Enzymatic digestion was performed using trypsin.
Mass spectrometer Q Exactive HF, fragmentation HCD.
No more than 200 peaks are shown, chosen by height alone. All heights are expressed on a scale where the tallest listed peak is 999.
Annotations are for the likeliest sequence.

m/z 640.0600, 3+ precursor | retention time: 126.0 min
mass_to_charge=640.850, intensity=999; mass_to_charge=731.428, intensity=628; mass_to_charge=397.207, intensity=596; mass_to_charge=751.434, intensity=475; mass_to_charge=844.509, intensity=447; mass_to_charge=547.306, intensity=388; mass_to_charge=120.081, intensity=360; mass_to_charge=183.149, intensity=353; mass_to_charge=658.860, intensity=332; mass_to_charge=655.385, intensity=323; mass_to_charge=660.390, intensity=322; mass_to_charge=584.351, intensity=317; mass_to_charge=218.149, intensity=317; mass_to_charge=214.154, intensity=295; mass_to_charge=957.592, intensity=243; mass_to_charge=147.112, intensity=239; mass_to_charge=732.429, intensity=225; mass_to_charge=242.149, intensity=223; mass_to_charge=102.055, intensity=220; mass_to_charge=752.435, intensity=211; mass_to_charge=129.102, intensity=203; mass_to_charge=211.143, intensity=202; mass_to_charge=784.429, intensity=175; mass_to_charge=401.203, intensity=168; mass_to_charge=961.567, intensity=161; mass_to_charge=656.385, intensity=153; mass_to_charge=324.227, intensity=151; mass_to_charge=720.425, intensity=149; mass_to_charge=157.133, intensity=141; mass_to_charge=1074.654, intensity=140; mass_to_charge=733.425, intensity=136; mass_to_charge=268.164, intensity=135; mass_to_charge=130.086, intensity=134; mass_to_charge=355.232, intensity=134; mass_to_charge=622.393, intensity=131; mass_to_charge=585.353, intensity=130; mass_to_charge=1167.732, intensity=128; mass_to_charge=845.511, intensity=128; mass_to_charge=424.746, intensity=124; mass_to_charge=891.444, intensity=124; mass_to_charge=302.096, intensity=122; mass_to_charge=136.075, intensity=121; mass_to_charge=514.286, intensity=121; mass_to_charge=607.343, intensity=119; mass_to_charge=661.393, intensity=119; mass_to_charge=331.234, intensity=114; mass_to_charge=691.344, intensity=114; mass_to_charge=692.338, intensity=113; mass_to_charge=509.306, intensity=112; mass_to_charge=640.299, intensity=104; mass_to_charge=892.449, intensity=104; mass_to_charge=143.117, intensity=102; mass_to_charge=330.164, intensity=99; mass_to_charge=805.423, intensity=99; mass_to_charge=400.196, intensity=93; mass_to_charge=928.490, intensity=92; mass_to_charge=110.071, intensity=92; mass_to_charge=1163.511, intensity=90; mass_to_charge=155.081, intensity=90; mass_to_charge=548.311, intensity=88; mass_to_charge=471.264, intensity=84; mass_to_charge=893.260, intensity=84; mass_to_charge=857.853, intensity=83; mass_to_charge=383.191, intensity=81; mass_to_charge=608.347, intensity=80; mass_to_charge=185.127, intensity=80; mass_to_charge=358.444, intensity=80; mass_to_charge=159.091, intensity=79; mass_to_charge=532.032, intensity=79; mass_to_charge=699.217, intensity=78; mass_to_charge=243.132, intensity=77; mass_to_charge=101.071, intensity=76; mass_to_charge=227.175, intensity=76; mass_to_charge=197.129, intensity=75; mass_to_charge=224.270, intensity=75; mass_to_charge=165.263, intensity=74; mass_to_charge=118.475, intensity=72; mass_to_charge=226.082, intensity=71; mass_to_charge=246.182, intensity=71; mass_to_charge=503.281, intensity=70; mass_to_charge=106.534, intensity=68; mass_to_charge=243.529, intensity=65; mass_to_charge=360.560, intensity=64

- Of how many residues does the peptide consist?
  18 amino acid residues.

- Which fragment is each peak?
    147.112 y_1 +K
  218.149 y_2 +A
  331.234 y_3 +I
  547.306 y_5 +SE
  660.390 y_6 +L
  731.428 y_7 +A
  844.509 y_8 +L
  957.592 y_9 +L
  1167.732 y_11 +PL
  242.149 b_2 +QI
  355.232 b_3 +L
  509.306 b_5 +PG
  622.393 b_6 +L
  751.434 b_7 +E
  961.567 b_9 +PL
  1074.654 b_10 +L
  129.102 y_1-H2O
  130.086 y_1-NH3
  101.071 a_1
  214.154 a_2
  268.164 internal-LPG
  324.227 internal-ILP
  330.164 internal-LSE
  397.207 internal-PGLE
  401.203 internal-ALSE
  607.343 internal-PGLEPL
  102.055 E immonium
  548.311 y_5 13C
  608.347 internal-PGLEPL 13C
  661.393 y_6 13C
  732.429 y_7 13C
  752.435 b_7 13C
  845.511 y_8 13C

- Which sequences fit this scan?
  QILPGLEPLLLALSEIAK (0.98)
Probable co-eluting peptide: RVSAGLAENQSLSEAWAK, 3+, precursor 639.67. Ions: b_5 471.264, b_6 584.351, b_7 655.385, b_8 784.429